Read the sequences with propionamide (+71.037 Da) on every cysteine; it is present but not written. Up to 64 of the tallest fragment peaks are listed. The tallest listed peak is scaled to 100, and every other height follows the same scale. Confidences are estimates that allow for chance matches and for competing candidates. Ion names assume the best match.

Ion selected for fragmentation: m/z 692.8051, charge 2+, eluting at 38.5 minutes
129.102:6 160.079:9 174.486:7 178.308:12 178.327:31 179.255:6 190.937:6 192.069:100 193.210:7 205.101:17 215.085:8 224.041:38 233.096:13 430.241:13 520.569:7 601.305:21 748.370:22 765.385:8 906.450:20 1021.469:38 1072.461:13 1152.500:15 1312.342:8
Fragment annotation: 430.24 = y_4, 601.31 = y_6, 748.37 = y_7, 906.45 = y_9, 1021.47 = y_10, 1152.50 = y_11, 233.10 = b_2, 215.09 = b_2-H2O, 205.10 = a_2
Potential peptides:
* MTMDGTFGNPASR [99%]
PTMs: none | Monoisotopic mass: 1383.5911 Da | Error: +3.3 ppm | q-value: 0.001 | Neutral mass: 1383.596 Da | Termini: one end was not made by the enzyme | Order not shown by the fragments: M1-T2, G5-T6, G8-N9, P10-R13

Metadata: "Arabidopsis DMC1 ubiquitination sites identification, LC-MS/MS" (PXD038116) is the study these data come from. Experimental condition: organism: Arabidopsis thaliana; material: recombinant DMC1 protein purified from Escherichia coli; treatment: in vitro ubiquitination assay. The protease here was trypsin. The data come from Orbitrap Fusion Lumos.